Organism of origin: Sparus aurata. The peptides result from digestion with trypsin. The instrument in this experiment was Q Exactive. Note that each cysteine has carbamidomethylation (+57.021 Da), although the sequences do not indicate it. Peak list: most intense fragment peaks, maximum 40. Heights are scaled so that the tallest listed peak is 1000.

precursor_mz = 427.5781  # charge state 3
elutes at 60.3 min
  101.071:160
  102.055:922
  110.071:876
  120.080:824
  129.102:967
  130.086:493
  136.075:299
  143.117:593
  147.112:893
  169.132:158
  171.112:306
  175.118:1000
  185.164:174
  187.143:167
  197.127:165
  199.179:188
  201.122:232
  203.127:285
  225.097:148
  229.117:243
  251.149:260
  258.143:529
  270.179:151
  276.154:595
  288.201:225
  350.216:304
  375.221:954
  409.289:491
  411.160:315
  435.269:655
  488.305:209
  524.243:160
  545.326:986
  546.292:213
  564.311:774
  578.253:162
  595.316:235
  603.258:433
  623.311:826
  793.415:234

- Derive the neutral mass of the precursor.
  1279.712 Da [(m/z − 1.00728) × 3].

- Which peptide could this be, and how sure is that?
  VLHSGELGIVEK (99%)

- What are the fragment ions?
    102.055 imm. E
  110.071 imm. H
  129.102 y1-H2O
  130.086 y1-NH3
  147.112 y1
  185.164 a2
  258.143 y2-H2O
  270.179 int(GIV)
  276.154 y2
  350.216 b3
  375.221 y3
  411.160 int(HSGE)
  488.305 y4
  545.326 y5
  595.316 a6
  623.311 b6
  793.415 b8